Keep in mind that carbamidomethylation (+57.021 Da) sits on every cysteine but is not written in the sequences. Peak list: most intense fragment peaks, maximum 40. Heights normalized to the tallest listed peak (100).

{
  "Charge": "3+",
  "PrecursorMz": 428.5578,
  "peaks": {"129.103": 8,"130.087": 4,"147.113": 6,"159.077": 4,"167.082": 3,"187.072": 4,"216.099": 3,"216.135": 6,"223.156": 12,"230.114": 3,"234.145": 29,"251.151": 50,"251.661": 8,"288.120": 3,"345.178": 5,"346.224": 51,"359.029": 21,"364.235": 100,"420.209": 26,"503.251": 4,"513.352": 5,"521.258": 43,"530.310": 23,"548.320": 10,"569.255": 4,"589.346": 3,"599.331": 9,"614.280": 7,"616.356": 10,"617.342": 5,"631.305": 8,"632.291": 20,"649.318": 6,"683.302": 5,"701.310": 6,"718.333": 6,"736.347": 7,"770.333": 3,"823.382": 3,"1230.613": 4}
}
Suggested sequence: HLIPSSQTGESK, 99%
Modified residues: none; Monoisotopic mass: 1282.6517 Da; Intensity explained: 83%; Bonds covered: 9 of 11; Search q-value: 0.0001; Residues whose order the peaks leave open: H1-L2, G9-E10
Peak annotations: {"129.103": "y1-18", "130.087": "y1-17", "147.113": "y1", "159.077": "int(TG)", "187.072": "int(GE)", "216.099": "int(SQ)", "216.135": "y2-18", "223.156": "a2", "230.114": "int(QT)", "234.145": "y2", "251.151": "b2", "288.120": "int(TGE)", "345.178": "y3-18", "346.224": "b3-18", "364.235": "b3", "420.209": "y4", "503.251": "y5-18", "521.258": "y5", "530.310": "b5-18", "548.320": "b5", "617.342": "b6-18", "631.305": "y6-18", "632.291": "y6-17", "649.318": "y6", "718.333": "y7-18", "736.347": "y7", "823.382": "y8"}

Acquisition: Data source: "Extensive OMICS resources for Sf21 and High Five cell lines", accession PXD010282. Species in the dataset: Spodoptera frugiperda and Trichoplusia ni. Sample conditions: strain: High Five; material: cells; extract: tryptic peptides, high pH reversed-phase prefractionated; method: MaxQuant Andromeda peak list, HCD FTMS. Proteins were proteolysed with trypsin. Multiply charged fragments may be listed at their singly charged m/z, since the data were charge-deconvoluted.